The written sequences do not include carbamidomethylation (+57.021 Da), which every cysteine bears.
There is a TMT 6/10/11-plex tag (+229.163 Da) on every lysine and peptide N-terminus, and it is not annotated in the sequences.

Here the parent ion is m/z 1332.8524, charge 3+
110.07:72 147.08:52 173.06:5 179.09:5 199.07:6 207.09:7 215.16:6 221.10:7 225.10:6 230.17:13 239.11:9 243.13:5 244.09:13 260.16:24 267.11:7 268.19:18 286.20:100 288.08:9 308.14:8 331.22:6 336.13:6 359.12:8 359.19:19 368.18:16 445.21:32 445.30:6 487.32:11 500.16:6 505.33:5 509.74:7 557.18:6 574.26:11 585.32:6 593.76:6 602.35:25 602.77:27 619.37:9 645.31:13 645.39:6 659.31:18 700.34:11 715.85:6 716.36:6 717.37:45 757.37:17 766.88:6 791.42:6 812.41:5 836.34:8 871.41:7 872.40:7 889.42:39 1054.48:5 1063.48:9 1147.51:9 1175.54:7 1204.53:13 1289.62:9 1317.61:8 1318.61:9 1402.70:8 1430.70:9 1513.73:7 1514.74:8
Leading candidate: TRDDGDEEGLLT(+79.97)HS(+79.97)EEELEHS(+79.97)QDTDADDGALQ
Reliability: 40%
Other possibilities: TRDDGDEEGLLT(+79.97)HS(+79.97)EEELEHSQDT(+79.97)DADDGALQ [25%]; TRDDGDEEGLLT(+79.97)HSEEELEHS(+79.97)QDT(+79.97)DADDGALQ [25%]
Positional isomers that this scan does not fully resolve.
Measured neutral mass: 3995.535 Da
Peak annotations under the best match:
110.07 72 H immonium
147.08 52 y1
173.06 5 int(DG)
179.09 5 ?
199.07 6 ?
207.09 7 ?
215.16 6 ?
221.10 7 ?
225.10 6 ?
230.17 13 tag ion
239.11 9 int(EH-CO)
243.13 5 y2-NH3
244.09 13 int(QD)
260.16 24 y2
267.11 7 int(EH)
268.19 18 ?
286.20 100 ?
288.08 9 int(DDG)
308.14 8 ?
331.22 6 b1
336.13 6 ?
359.12 8 int(ADDG)
359.19 19 b4²⁺
368.18 16 ?
445.21 32 b6²⁺
445.30 6 ?
487.32 11 b2
500.16 6 ?
505.33 5 ?
509.74 7 b7²⁺
557.18 6 ?
574.26 11 b8²⁺
585.32 6 b3-NH3
593.76 6 b9-H2O²⁺
602.35 25 b3
602.77 27 b9²⁺
619.37 9 ?
645.31 13 ?
645.39 6 ?
659.31 18 b10²⁺
700.34 11 b4-NH3
715.85 6 b11²⁺
716.36 6 b11²⁺ isotope
717.37 45 b4
757.37 17 b5-NH3
766.88 6 ?
791.42 6 ?
812.41 5 ?
836.34 8 ?
871.41 7 b6-H2O
872.40 7 b6-NH3
889.42 39 b6
1054.48 5 ?
1063.48 9 ?
1147.51 9 b8
1175.54 7 ?
1204.53 13 b9
1289.62 9 a10
1317.61 8 b10
1318.61 9 b10 isotope
1402.70 8 a11
1430.70 9 b11
1513.73 7 b12-H3PO4
1514.74 8 b12-H3PO4 isotope

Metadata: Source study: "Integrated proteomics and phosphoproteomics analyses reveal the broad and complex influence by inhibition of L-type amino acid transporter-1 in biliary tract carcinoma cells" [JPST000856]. Sample species: Homo sapiens. Sample details: strain: KKU-100; material: biliary tract cancer cells; extract: IMAC phosphopeptide enrichment. Protease: trypsin. Spectra were acquired on Q Exactive.